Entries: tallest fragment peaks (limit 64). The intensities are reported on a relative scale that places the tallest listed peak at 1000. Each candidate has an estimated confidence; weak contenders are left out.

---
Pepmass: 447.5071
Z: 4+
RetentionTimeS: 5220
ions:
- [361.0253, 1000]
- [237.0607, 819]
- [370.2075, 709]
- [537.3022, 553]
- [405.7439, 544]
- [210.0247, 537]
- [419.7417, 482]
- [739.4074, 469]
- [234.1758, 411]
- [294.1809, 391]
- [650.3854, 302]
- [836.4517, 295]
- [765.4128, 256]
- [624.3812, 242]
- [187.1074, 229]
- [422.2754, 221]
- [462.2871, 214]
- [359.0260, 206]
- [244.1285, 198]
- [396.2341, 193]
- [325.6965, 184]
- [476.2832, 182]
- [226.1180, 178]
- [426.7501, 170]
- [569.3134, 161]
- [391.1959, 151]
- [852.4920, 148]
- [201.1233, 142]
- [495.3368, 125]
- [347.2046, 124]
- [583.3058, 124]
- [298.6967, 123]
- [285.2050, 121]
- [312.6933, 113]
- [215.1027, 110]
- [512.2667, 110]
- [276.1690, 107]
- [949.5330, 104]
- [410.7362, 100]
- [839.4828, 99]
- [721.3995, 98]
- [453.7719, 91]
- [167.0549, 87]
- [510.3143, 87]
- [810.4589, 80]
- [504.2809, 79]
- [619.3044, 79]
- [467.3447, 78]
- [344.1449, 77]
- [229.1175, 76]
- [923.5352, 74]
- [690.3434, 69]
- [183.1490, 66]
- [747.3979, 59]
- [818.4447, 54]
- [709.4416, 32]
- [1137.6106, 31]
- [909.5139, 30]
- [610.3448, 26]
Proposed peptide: RKPLEDVLADLDKFK
Posterior probability: 0.99
Modified residues: none; Theoretical neutral mass: 1785.9989 Da; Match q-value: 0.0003; Organism: Salmo salar; Precursor neutral mass: 1785.999 Da; Residues the ladder does not order: R1-K2, P3-L4, F14-K15
Identified fragments: 370.21 b6++, 537.30 y4, 419.74 b7++, 739.41 b6, 294.18 y2, 650.39 y5, 836.45 y7, 765.41 y6, 624.38 b5, 187.11 internal DV-CO, 422.28 y3, 244.13 internal DK, 325.70 y5++, 476.28 b8++, 569.31 b10++, 391.20 internal DKF, 201.12 internal DL-CO, 495.34 b4, 285.21 b2, 312.69 b5++, 215.10 internal DV, 276.17 y2-H2O, 949.53 y8, 410.74 b7-H2O++, 721.40 b6-H2O, 504.28 internal LDKF, 467.34 a4, 344.14 internal EDV, 229.12 internal DL, 747.40 y6-H2O, 818.44 y7-H2O

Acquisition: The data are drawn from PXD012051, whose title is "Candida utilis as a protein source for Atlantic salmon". Sample source (organism): Salmo salar. Conditions of this sample: material: blood plasma. The proteins were cleaved with trypsin. MS/MS acquired on Q Exactive.